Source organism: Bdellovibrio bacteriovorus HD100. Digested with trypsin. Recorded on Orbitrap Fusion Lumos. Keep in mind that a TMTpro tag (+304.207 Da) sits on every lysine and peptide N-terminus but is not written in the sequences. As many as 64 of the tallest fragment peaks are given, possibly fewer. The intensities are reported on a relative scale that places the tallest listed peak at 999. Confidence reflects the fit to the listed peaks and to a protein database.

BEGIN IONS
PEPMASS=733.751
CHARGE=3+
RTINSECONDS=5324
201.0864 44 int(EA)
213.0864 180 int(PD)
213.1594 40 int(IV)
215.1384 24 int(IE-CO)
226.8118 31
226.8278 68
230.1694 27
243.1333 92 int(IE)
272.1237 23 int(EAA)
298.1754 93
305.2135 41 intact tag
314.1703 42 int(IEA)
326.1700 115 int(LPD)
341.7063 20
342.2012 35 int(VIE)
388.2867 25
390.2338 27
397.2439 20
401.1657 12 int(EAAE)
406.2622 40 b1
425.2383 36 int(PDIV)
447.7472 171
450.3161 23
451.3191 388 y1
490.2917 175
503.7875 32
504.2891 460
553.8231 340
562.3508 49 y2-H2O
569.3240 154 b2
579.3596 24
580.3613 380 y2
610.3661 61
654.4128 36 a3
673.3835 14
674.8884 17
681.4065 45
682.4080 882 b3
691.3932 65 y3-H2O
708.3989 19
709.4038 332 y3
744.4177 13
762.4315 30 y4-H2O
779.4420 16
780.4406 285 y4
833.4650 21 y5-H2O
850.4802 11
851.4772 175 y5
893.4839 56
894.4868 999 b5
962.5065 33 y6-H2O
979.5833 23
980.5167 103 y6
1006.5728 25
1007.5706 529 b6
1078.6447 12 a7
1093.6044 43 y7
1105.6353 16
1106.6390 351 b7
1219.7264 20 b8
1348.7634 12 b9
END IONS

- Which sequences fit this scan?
  TYLPDIVIEAAEEK - 99%

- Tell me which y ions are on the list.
  y1, y2, y3, y4, y5, y6 and y7.

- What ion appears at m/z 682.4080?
  mz=682.4080; ion=b3; description=the first 3 residues (TYL), charge 1+

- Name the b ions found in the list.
  b1, b2, b3, b5, b6, b7, b8 and b9.